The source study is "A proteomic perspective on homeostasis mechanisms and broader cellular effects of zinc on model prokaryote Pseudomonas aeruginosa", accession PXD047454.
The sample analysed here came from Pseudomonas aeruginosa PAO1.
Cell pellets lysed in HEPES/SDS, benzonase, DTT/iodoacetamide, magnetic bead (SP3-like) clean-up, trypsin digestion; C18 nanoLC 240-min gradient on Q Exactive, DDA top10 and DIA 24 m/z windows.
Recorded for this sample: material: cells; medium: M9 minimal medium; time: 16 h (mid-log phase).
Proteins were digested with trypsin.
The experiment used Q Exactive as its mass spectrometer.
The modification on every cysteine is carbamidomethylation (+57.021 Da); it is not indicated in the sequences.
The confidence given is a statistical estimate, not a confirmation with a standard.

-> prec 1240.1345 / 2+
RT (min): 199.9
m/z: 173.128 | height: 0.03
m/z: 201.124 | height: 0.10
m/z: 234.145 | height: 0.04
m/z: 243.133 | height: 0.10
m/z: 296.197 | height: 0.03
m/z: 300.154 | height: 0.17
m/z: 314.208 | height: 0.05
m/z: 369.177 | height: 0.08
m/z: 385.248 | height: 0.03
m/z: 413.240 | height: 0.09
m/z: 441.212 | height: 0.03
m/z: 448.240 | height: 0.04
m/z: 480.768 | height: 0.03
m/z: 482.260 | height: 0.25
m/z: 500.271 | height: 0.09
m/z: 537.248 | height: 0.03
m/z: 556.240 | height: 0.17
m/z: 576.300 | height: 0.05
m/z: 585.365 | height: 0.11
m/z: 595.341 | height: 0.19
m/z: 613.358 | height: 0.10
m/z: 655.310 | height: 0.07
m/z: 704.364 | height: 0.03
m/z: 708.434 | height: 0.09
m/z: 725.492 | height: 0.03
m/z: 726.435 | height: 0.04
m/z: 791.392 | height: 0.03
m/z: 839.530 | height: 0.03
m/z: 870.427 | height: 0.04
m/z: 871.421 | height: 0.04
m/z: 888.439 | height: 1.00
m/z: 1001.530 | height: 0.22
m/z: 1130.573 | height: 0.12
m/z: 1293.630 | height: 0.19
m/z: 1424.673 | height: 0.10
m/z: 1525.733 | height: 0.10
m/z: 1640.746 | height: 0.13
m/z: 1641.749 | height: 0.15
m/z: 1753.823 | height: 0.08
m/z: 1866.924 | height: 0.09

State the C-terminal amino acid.
K, that is, lysine.

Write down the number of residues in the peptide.
22 residues.

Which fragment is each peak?
a2 173.128, b2 201.124, y2 234.145, LE internal 243.133, b3-H2O 296.197, LEG internal 300.154, b3 314.208, ILEG internal 413.240, PSQQ internal 441.212, y4 448.240, b5-H2O 482.260, b5 500.271, PSQQD internal 556.240, y5 576.300, a6 585.365, b6-H2O 595.341, b6 613.358, y6 704.364, b7-H2O 708.434, b7 726.435, y7 791.392, b8 839.530, y8-H2O 870.427, y8-NH3 871.421, y8 888.439, y9 1001.530, y10 1130.573, y11 1293.630, y12 1424.673, y13 1525.733, y14 1640.746, y14 13C 1641.749, y15 1753.823, y16 1866.924

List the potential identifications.
SILEGILLDTMYEIPSQQDVSK - 99%

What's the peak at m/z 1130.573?
The m/z 1130.573 peak is y10, meaning the last 10 residues (EIPSQQDVSK), charge 1+.

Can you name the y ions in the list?
y2, y4, y5, y6, y7, y8, y9, y10, y11, y12, y13, y14, y15 and y16.

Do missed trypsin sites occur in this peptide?
Missed sites: 0.

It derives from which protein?
ATP-dependent Clp protease ATP-binding subunit ClpX (clpX, Q9I2U0), residues 374 to 395.